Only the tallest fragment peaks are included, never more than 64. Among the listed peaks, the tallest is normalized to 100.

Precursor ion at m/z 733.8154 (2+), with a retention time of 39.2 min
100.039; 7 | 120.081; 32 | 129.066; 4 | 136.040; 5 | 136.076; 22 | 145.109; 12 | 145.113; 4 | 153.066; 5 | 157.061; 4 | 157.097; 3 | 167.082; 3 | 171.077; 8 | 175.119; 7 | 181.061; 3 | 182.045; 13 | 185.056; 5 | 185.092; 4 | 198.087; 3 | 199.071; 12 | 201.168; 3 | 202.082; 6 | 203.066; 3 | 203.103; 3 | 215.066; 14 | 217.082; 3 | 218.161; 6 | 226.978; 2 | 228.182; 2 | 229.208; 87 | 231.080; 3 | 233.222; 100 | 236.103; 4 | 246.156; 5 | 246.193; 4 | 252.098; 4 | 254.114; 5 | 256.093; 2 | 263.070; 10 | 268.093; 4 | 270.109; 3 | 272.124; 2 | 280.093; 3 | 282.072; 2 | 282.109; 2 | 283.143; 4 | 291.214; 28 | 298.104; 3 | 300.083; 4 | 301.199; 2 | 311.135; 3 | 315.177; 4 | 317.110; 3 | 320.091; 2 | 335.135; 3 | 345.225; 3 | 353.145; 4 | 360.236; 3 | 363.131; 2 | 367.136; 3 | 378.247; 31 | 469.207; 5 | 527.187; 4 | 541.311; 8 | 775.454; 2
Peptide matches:
1) [+42.0106]-GDM[+15.9949]TNSDFYSK[+144.1021] | high
Mods: acetylation on the N-terminus, oxidation on M3 and an iTRAQ 4-plex tag on K11 | Theoretical neutral mass: 1465.6153 Da | Matched intensity: 29% | Bond coverage: 5 of 10 | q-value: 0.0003 | From protein: Plasma membrane calcium-transporting ATPase 2 (Atp2b2, Q9R0K7) | Location: 2-12 | Stretches of unproven order: M3-F8
Labelled peaks: b1 at 100.039; F immonium at 120.081; Y immonium at 136.076; intact tag at 145.109; b2 at 215.066; y1 at 291.214; b3-CH4SO at 298.104; int(NSD) at 317.110; y2-H2O at 360.236; int(M[+15.9949]TN) at 363.131; y2 at 378.247; y3 at 541.311

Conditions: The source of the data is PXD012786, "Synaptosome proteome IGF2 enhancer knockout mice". Sample from Mus musculus. Cleavage enzyme: trypsin. Analysis was carried out on Q Exactive.